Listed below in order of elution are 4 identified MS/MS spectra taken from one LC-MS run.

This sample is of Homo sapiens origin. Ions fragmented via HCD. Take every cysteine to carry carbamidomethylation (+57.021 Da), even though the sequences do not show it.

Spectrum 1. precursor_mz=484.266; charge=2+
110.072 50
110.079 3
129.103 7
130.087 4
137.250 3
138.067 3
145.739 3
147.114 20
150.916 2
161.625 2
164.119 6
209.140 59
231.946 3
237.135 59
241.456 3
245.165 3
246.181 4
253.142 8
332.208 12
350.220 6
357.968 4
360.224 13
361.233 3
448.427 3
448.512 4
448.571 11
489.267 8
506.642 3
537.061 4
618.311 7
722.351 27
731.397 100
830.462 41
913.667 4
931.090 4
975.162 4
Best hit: HVIEEGGVK - 0.99
Modifications: none
Formula: C42H70N12O14
Explained intensity: 83%
Protein match: Neuronal-specific septin-3 (SEPTIN3, Q9UH03)
Explained peaks: 110.072 [imm. H] | 129.103 [y1-H2O+] | 130.087 [y1-NH3+] | 147.114 [y1+] | 209.140 [a2+] | 237.135 [b2+] | 246.181 [y2+] | 332.208 [b3-H2O+] | 350.220 [b3+] | 360.224 [y4+] | 489.267 [y5+] | 618.311 [y6+] | 722.351 [b7+] | 731.397 [y7+] | 830.462 [y8+]

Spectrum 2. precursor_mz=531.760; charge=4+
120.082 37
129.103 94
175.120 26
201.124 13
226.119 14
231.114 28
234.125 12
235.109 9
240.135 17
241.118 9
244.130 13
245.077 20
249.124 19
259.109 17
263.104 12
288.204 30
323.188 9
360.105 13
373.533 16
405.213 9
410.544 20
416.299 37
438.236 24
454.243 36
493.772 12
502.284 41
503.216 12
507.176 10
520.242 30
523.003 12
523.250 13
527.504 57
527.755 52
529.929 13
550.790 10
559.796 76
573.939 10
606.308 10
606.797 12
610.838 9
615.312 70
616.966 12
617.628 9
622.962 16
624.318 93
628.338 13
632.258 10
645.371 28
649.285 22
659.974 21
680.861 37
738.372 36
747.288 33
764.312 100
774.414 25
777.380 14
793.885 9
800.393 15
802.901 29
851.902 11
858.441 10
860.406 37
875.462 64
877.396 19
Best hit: KEFDEDLEDKTENDKIR - 0.99
Modifications: none
Formula: C89H142N24O36
Explained intensity: 78%
Protein match: Neuronal-specific septin-3 (SEPTIN3, Q9UH03)
Explained peaks: 120.082 [imm. F] | 175.120 [y1+] | 235.109 [internal FD-CO] | 240.135 [b2-H2O+] | 241.118 [b2-NH3+] | 244.130 [internal DK] | 245.077 [internal DE] | 263.104 [internal FD] | 288.204 [y2+] | 323.188 [y5++] | 360.105 [internal DED] | 373.533 [y9+++] | 405.213 [b3+] | 416.299 [y3+] | 438.236 [y7++] | 454.243 [y11+++] | 493.772 [y8-NH3++] | 502.284 [y8++] | 503.216 [b4-NH3+] | 507.176 [internal FDED] | 520.242 [b4+] | 527.504 [precursor-NH3++++] | 527.755 [precursor-NH3++++ M+1] | 550.790 [y9-H2O++] | 559.796 [y9++] | 573.939 [y14+++] | 615.312 [y10-H2O++] | 622.962 [y15+++] | 624.318 [y10++] | 628.338 [y5-NH3+] | 632.258 [b5-NH3+] | 645.371 [y5+] | 649.285 [b5+] | 680.861 [y11++] | 738.372 [y12++] | 747.288 [b6-NH3+] | 764.312 [b6+] | 774.414 [y6+] | 793.885 [y13-H2O++] | 802.901 [y13++] | 851.902 [y14-NH3++] | 858.441 [y7-NH3+] | 860.406 [y14++] | 875.462 [y7+] | 877.396 [b7+]

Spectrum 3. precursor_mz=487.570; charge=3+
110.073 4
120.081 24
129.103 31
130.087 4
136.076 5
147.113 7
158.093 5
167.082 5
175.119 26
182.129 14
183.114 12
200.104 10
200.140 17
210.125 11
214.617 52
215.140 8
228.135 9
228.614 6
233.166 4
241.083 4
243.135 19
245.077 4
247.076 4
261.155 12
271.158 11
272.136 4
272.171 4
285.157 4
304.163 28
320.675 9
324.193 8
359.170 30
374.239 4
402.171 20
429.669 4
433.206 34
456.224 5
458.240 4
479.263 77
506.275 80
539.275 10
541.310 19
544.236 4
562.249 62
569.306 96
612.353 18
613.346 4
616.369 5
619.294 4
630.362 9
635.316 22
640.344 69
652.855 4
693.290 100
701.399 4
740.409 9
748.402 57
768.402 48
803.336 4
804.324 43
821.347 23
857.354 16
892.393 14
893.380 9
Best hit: (ac)-TKSPLAQMEEER - 0.90
Modifications: acetylation on the N-terminus
Formula: C60H101N17O23S
Explained intensity: 29%
Protein match: Septin-7 (SEPTIN7, Q16181)
Explained peaks: 158.093 [y1-NH3+] | 175.119 [y1+] | 304.163 [y2+] | 402.171 [y6-H2O++] | 433.206 [y3+] | 544.236 [y4-H2O+] | 562.249 [y4+] | 693.290 [y5+] | 803.336 [y6-H2O+] | 804.324 [y6-NH3+] | 821.347 [y6+] | 892.393 [y7+]

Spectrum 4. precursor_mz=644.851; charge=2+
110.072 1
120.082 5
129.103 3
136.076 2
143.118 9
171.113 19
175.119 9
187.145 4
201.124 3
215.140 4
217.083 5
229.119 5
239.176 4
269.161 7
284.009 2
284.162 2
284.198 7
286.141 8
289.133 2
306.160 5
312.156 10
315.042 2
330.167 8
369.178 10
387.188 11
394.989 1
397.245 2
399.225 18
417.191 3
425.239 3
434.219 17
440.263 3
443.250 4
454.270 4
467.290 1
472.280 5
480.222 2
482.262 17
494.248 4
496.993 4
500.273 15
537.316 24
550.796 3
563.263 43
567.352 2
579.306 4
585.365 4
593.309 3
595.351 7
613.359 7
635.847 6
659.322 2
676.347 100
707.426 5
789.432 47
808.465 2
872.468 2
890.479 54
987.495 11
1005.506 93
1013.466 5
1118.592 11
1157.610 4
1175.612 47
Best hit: IGIDTIIEQMR - 0.99
Modifications: none
Formula: C55H97N15O18S
Explained intensity: 85%
Protein match: Neuronal-specific septin-3 (SEPTIN3, Q9UH03)
Explained peaks: 143.118 [a2+] | 171.113 [b2+] | 175.119 [y1+] | 187.145 [internal TI-CO] | 201.124 [internal ID-CO] | 215.140 [internal TI] | 217.083 [internal DT] | 229.119 [internal ID] | 284.198 [b3+] | 286.141 [internal GID] | 289.133 [y2-NH3+] | 306.160 [y2+] | 330.167 [y5-NH3++] | 387.188 [internal GIDT] | 399.225 [b4+] | 417.191 [y3-NH3+] | 434.219 [y3+] | 443.250 [internal IDTI] | 472.280 [a5+] | 482.262 [b5-H2O+] | 494.248 [y8-H2O++] | 500.273 [b5+] | 550.796 [y9-H2O++] | 563.263 [y4+] | 579.306 [y10-H2O++] | 585.365 [a6+] | 595.351 [b6-H2O+] | 613.359 [b6+] | 635.847 [precursor-H2O++] | 659.322 [y5-NH3+] | 676.347 [y5+] | 789.432 [y6+] | 872.468 [y7-H2O+] | 890.479 [y7+] | 987.495 [y8-H2O+] | 1005.506 [y8+] | 1118.592 [y9+] | 1157.610 [y10-H2O+] | 1175.612 [y10+]